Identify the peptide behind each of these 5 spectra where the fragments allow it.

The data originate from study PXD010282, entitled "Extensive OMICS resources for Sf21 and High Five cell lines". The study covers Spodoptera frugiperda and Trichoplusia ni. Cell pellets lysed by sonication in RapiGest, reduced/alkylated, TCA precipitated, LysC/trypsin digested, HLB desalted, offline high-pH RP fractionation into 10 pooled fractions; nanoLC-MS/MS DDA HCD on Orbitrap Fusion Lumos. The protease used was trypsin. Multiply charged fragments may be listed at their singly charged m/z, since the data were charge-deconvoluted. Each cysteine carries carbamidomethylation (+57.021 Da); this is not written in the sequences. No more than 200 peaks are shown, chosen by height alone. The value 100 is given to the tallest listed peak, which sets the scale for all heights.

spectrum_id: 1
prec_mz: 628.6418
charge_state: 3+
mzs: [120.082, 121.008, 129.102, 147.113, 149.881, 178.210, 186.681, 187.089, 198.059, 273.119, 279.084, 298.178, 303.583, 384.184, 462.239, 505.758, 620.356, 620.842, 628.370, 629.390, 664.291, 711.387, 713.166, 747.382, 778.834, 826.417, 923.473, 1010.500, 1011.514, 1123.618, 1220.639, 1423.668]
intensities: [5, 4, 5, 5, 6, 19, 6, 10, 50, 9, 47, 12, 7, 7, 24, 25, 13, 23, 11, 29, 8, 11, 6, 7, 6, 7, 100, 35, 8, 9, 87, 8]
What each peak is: 923.47 y8 | 1220.64 y11 | 279.08 b2 | 1010.50 y9 | 505.76 y9^2+ | 462.24 y8^2+ | 298.18 int PLS | 711.39 y6 | 273.12 int SGGA | 826.42 y7
Putative IDs:
  MM[+15.9949]ISGGAPLSPDTHAQVR (confidence 45%)
  M[+15.9949]MISGGAPLSPDTHAQVR (confidence 45%)
The site of the modification is ambiguous.
Precursor neutral mass: 1882.904 Da

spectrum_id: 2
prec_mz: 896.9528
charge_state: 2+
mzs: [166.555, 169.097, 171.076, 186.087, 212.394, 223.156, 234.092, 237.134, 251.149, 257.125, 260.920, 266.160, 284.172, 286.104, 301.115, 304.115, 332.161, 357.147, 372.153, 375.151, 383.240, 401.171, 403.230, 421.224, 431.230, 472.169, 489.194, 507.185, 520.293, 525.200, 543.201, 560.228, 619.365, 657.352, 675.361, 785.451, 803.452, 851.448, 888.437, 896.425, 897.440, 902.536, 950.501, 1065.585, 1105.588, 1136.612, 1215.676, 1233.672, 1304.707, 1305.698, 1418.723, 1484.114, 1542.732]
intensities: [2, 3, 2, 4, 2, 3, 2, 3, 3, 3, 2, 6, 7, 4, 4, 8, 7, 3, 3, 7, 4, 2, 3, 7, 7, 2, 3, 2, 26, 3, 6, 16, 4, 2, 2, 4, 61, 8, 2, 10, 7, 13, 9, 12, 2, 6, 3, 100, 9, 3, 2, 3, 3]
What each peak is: 1233.67 y11 | 803.45 y7 | 520.29 y4 | 560.23 b6 | 1065.59 y9 | 1304.71 y12 | 304.12 b3 | 375.15 b4 | 431.23 int PAYV | 284.17 y2 | 332.16 int PAY | 1136.61 y10 | 543.20 b6-NH3 | 266.16 y2-H2O | 286.10 b3-H2O | 383.24 y3 | 301.12 int DAN | 785.45 y7-H2O | 186.09 int AN | 619.37 y5 | 257.13 int ANA | 169.10 int AP | 1215.68 y11-H2O | 372.15 int DANA | 489.19 b5 | 237.13 int VH | 472.17 b5-NH3 | 888.44 p-NH3^2+ | 171.08 b2-H2O
Putative IDs:
  STDANAPAYVPSVHVHK (confidence 99%)
Precursor neutral mass: 1791.891 Da; Residues the ladder does not order: S1-D3, Y9-V10, P11-S12, H16-K17

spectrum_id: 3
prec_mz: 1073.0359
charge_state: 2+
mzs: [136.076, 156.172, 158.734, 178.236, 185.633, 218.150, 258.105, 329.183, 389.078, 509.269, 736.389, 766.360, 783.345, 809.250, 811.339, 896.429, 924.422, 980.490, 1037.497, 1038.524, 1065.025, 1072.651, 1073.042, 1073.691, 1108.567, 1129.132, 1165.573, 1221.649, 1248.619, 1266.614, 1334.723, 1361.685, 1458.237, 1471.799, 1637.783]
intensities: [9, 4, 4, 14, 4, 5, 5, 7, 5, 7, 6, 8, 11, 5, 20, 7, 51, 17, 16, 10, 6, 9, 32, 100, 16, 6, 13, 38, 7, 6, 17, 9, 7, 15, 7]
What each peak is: 924.42 b8 | 1221.65 y10 | 811.34 b7 | 980.49 y8 | 1334.72 y11 | 1108.57 y9 | 1037.50 b9 | 1471.80 y12 | 1165.57 b10 | 783.35 a7 | 1361.69 b12-H2O | 136.08 Imm-Y | 766.36 y6 | 329.18 y3-NH3 | 509.27 y4 | 1248.62 b11-H2O | 896.43 a8 | 736.39 y12^2+ | 1266.61 b11 | 218.15 y2
Putative IDs:
  MLDENAHLIQTIQEYQAK (confidence 99%)
Precursor neutral mass: 2144.057 Da; Residues the ladder does not order: M1-A6, Q13-E14, Y15-Q16, A17-K18

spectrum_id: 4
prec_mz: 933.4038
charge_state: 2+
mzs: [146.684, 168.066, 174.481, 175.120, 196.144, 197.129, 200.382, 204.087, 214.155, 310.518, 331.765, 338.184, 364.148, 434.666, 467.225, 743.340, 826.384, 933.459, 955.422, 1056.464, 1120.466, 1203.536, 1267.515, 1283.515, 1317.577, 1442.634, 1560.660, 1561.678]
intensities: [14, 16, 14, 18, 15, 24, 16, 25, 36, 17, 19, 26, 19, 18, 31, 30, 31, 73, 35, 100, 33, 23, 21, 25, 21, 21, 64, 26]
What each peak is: 1056.46 y8-CH4SO | 1560.66 y12-CH4SO | 214.16 a2 | 955.42 y7-CH4SO | 1120.47 y8 | 467.23 y3 | 743.34 y5 | 338.18 y2 | 1203.54 y9-CH4SO | 1267.52 y9 | 1317.58 y10-CH4SO | 175.12 y1
Putative IDs:
  QLENNFTEM[+15.9949]FEEYR (confidence 90%)
Precursor neutral mass: 1864.793 Da; Residues the ladder does not order: Q1-N5, T7-M9, F10-E11

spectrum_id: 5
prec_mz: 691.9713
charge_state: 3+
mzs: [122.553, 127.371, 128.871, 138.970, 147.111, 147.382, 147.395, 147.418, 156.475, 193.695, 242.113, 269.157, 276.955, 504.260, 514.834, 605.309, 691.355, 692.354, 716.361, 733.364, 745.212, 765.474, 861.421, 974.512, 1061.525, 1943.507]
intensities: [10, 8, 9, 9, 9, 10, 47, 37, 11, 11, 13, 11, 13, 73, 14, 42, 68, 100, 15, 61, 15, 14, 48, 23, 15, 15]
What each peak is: 504.26 y4 | 733.36 y6 | 861.42 y7 | 605.31 y5 | 974.51 y8 | 1061.53 y9
Putative IDs:
  NSM[+15.9949]GSTNSM[+15.9949]ASLQQTPMTR (confidence 90%)
Precursor neutral mass: 2072.892 Da; Residues the ladder does not order: N1-A10, P16-R19